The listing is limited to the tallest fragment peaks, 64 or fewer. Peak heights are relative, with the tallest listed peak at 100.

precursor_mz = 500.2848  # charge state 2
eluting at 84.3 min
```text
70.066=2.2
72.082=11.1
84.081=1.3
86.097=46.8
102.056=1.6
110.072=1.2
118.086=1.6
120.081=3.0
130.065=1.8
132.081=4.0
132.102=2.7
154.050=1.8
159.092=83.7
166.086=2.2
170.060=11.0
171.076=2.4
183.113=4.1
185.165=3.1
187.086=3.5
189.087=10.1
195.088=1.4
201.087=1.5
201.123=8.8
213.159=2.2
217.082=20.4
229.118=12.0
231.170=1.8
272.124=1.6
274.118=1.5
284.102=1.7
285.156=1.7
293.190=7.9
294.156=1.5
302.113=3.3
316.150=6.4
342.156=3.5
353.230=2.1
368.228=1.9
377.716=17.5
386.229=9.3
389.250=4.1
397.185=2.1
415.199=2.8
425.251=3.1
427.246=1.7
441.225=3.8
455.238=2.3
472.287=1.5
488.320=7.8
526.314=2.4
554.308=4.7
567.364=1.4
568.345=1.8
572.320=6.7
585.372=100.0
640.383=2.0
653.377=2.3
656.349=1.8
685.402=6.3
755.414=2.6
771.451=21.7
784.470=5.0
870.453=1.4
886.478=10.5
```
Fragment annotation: 132.10 is y(1)+ +L, 389.25 is y(3)+ +RT, 488.32 is y(4)+ +V, 585.37 is y(5)+ +P, 293.19 is y(5)++, 771.45 is y(6)+ +W, 386.23 is y(6)++, 886.48 is y(7)+ +D, 229.12 is b(2)+ +LD, 415.20 is b(3)+ +W, 567.36 is y(5)-H2O+, 568.35 is y(5)-NH3+, 377.72 is y(6)-NH3++, 397.19 is b(3)-H2O+, 201.12 is a(2)+, 274.12 is int DW-CO, 302.11 is int DW, 353.23 is int PVR, 70.07 is immonium P, 72.08 is immonium V, 86.10 is immonium L/I, 159.09 is immonium W
Candidate peptides:
  LDWPVRTL, probability 99%
Mods: none | Elemental formula: C47H74N12O12 | Calculated mass: 998.5549 Da | Mass error: +0.1 ppm | Backbone bonds with an ion: 6 of 7 | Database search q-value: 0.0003 | Measured neutral mass: 998.555 Da | Stretches of unproven order: R6-T7

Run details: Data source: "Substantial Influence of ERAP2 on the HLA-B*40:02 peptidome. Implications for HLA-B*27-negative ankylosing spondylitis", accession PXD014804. The sample comes from Homo sapiens. Sample details: strain: HMy2.C1R transfected with HLA-B*40:02; material: B lymphoblastoid cells; extract: HLA class I-bound peptides (W6/32 immunoaffinity, acid elution). No protease digestion was performed before the peptides were measured. The fragmentation method was HCD, and the measurements were made on Q Exactive.